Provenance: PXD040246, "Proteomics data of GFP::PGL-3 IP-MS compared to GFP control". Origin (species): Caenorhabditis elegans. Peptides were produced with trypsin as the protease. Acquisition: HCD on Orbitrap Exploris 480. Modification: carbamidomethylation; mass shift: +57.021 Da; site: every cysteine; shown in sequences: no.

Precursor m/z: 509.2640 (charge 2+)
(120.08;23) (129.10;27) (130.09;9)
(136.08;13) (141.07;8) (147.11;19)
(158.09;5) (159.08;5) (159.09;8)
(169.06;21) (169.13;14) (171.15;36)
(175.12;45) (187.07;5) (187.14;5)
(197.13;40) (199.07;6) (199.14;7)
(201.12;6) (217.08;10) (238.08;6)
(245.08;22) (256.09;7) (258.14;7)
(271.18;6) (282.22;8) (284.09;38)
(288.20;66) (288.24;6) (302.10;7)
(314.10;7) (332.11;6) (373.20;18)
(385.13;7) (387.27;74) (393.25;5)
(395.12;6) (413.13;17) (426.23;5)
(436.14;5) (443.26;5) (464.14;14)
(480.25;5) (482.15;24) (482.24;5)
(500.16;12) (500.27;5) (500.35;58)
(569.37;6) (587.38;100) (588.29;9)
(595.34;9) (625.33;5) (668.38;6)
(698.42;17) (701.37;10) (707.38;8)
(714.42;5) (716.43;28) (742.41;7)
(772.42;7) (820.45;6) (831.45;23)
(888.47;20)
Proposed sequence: EGDESLVLR, 99%
Mods: none
Calculated monoisotopic mass: 1016.5138 Da
Mass error: -0.4 ppm
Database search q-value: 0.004
Peak identities: 158.09 = y1-NH3, 159.08 = a2, 169.06 = b2-H2O, 175.12 = y1, 187.07 = b2, 199.07 = internal ES-H2O, 201.12 = internal SL, 217.08 = internal ES, 245.08 = internal DE, 271.18 = y2-NH3, 284.09 = b3-H2O, 288.20 = y2, 302.10 = b3, 314.10 = internal DES-H2O, 332.11 = internal DES, 387.27 = y3, 413.13 = b4-H2O, 500.16 = b5-H2O, 500.35 = y4, 569.37 = y5-H2O, 587.38 = y5, 698.42 = y6-H2O, 716.43 = y6, 831.45 = y7, 888.47 = y8